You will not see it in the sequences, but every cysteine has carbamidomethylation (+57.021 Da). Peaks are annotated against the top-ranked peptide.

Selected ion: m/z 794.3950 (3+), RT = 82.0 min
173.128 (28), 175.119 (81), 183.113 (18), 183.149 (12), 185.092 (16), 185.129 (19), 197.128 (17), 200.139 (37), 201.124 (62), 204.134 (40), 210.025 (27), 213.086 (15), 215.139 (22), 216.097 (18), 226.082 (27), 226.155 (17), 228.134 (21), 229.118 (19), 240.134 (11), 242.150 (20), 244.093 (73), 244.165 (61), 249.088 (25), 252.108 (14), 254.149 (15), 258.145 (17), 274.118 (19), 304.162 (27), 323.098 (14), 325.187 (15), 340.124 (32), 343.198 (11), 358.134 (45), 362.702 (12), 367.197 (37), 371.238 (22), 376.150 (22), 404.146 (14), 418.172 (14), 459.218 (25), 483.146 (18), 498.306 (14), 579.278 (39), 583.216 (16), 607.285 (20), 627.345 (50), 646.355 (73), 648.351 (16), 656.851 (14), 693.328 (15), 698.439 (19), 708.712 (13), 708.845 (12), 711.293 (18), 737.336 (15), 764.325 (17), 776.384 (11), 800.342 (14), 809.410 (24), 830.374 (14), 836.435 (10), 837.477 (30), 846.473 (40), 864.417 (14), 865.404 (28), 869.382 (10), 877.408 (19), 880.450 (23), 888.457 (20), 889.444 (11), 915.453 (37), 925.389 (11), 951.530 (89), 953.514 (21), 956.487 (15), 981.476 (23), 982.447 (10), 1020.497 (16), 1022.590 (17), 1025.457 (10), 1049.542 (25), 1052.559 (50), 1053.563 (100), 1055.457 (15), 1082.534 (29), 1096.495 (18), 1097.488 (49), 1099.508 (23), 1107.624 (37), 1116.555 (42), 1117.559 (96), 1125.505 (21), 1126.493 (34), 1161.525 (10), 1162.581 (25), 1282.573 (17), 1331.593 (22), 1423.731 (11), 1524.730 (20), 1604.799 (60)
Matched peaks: {"204.134": "y2", "362.702": "b6²⁺", "367.197": "y3", "498.306": "b4", "579.278": "y5", "627.345": "b5", "693.328": "y6", "764.325": "y14-NH3²⁺", "830.374": "y7", "836.435": "b15-NH3²⁺", "837.477": "b7", "951.530": "b8", "1107.624": "b10", "1331.593": "y12"}
Interpretation: LIRDEPINVGLSDEHNPDYGK (prob. 99%)
Modified residues: none
Elemental formula: C103H161N29O36
Calculated mass: 2380.1659 Da
Mass error: -1.1 ppm
Explained intensity: 16%
Cleavages seen: 12 of 20
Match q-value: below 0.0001
Protein: Glycine amidinotransferase (A0A3Q0KNU0)
Residues: 207-227
Order not shown by the fragments: L1-D4, L11-E14, P17-D18, G20-K21

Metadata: The sample is from Schistosoma mansoni. The sample: material: male head; time: adult, 45 days after mouse infection; sex: male. Peptides were generated by digestion with trypsin.